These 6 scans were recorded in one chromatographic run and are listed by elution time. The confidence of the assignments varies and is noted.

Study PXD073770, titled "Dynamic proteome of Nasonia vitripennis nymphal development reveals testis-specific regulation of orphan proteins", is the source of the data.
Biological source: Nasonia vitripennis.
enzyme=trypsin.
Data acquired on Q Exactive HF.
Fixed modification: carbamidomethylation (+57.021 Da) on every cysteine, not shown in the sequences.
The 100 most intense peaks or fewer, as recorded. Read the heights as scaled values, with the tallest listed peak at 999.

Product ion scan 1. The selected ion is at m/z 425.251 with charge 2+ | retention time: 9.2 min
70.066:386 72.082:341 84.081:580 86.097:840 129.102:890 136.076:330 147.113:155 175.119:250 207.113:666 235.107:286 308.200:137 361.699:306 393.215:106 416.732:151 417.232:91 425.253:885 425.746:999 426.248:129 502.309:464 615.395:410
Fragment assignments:
- 84.08: imm(K-17)
- 86.10: imm(L/I)
- 129.10: y1-18
- 136.08: imm(Y)
- 147.11: y1
- 207.11: a2
- 235.11: b2
- 308.20: y5^2+
- 416.73: p-17^2+
- 417.23: p-17^2+ 13C
- 425.25: p^2+
- 502.31: y4
- 615.40: y5
Plausible peptides:
1. AYIAQRK (65%)
Measured neutral mass: 848.487 Da

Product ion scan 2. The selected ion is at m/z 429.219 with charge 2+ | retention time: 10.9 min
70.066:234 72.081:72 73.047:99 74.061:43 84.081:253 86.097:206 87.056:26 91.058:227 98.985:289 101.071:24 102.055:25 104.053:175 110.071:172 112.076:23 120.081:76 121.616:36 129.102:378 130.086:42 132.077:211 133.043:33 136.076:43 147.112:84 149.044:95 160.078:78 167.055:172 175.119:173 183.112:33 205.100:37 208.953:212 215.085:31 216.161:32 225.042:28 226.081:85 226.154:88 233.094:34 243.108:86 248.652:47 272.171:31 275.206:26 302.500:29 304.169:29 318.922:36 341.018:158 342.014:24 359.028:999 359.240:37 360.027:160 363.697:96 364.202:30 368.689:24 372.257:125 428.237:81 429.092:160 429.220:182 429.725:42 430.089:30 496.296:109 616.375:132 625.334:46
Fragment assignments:
- 74.06: imm(T)
- 86.10: imm(L/I)
- 102.06: imm(E)
- 104.05: imm(M)
- 110.07: imm(H)
- 175.12: y1
- 205.10: a2
- 215.09: b2-18
- 233.09: b2
- 248.65: y4^2+
- 304.17: y5-18^2+
- 359.24: y3
- 363.70: y6^2+
- 364.20: y6^2+ 13C
- 496.30: y4
- 625.33: y5
Plausible peptides:
1. MTEHAIR (75%)
Measured neutral mass: 856.423 Da

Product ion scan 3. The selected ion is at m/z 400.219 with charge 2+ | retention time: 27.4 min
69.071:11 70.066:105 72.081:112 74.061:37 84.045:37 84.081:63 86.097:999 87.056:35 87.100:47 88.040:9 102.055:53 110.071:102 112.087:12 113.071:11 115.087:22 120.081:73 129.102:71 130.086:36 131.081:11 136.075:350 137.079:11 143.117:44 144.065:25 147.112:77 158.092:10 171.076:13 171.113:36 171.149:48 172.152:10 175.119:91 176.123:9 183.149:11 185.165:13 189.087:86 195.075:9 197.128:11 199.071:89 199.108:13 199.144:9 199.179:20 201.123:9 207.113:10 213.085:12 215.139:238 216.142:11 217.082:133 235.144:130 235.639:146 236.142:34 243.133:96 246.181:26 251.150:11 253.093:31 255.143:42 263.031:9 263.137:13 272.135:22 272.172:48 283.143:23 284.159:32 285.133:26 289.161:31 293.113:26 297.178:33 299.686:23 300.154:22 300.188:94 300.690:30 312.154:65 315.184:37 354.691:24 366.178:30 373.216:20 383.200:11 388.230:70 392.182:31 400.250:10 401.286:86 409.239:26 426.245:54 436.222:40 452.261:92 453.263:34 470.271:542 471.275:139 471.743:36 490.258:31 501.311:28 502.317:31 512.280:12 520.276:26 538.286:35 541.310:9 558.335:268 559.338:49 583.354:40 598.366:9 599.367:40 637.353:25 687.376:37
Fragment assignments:
- 70.07: imm(P)
- 74.06: imm(T)
- 86.10: imm(L/I)
- 87.10: imm(L/I) 13C
- 88.04: a1
- 112.09: imm(R-17)
- 158.09: y1-17
- 171.11: internal-PT-28
- 175.12: y1
- 176.12: y1 13C
- 189.09: a2
- 197.13: internal-TI-18
- 199.07: b2-18
- 199.11: internal-PT
- 215.14: internal-TI
- 216.14: internal-TI 13C
- 217.08: b2
- 235.64: y4^2+
- 236.14: y4^2+ 13C
- 255.14: y2-17
- 272.17: y2
- 312.15: b3-18
- 373.22: y3
- 452.26: y4-18
- 453.26: y4-18 13C
- 470.27: y4
- 471.28: y4 13C
- 583.35: y5
Plausible peptides:
1. DTIPTPR (80%)
Measured neutral mass: 798.423 Da
Further peaks fit a co-eluting peptide: LEGIVNR, charge 2, m/z 400.73; its peaks: b2 243.13, y2 289.16, b3 300.15, y3 388.23, y4 501.31, y5 558.34, y6 687.38

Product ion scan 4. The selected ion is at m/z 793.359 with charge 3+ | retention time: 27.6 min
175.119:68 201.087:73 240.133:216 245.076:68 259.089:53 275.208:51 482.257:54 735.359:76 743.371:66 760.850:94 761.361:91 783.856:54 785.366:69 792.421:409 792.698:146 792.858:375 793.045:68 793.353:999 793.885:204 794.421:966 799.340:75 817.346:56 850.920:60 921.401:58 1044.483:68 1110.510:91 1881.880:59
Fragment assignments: -
Plausible peptides: unassigned
Measured neutral mass: 2377.055 Da

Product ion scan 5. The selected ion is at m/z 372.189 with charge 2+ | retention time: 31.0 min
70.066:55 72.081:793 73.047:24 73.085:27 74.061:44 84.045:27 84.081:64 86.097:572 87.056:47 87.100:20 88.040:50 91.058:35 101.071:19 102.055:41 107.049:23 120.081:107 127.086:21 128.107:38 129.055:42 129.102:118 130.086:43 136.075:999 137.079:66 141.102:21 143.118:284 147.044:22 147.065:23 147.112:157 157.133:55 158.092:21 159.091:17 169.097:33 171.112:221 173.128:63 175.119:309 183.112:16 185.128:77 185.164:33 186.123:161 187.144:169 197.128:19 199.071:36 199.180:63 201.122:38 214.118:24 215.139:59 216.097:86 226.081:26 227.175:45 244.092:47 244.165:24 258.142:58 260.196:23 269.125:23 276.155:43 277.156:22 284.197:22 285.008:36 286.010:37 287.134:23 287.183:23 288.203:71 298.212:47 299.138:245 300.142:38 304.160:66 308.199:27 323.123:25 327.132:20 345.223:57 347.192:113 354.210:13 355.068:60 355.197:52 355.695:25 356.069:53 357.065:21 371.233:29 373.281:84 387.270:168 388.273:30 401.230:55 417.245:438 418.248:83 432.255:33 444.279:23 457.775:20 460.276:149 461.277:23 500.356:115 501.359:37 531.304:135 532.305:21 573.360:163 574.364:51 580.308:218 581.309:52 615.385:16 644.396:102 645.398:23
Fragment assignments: -
Plausible peptides: no peptide assigned
Measured neutral mass: 742.363 Da
Part of the spectrum fits: VAILAEK, charge 2, m/z 372.24; its peaks: y1 147.11, b2 171.11, y2 276.16, b3 284.20, y3 347.19, y4 460.28, y5 573.36, y6 644.40

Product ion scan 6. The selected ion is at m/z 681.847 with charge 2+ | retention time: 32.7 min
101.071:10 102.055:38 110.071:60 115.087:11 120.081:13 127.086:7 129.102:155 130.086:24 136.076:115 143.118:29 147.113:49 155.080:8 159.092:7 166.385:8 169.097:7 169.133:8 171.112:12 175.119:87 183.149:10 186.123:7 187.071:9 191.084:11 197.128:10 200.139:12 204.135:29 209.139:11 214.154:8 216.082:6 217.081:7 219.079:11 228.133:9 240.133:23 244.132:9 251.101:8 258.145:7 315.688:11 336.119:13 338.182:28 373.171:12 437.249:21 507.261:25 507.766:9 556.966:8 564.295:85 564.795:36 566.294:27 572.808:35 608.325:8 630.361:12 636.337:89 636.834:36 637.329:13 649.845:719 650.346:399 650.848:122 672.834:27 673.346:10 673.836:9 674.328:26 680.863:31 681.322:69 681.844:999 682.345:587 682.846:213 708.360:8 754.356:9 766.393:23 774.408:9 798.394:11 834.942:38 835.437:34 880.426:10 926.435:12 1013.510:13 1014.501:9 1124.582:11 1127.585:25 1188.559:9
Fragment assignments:
- 101.07: imm(Q)
- 120.08: imm(F)
- 136.08: imm(Y)
- 175.12: y1
- 338.18: y2
- 437.25: y3
- 608.33: y10^2+
- 636.34: y5
- 649.85: p-64^2+
- 650.35: p-64^2+ 13C
- 650.85: p-64^2+ 13C2
- 672.83: p-18^2+
- 673.35: p-17^2+
- 681.84: p^2+
- 682.35: p^2+ 13C
- 682.85: p^2+ 13C2
- 798.39: b7
- 926.44: b8
- 1188.56: b10
Plausible peptides:
1. M[Oxidation]GYVFLAQVYR (45%)
2. M[Oxidation]APPRVEEYVR (20%)
More than one peptide fits the precursor and some of the fragments.
Measured neutral mass: 1361.679 Da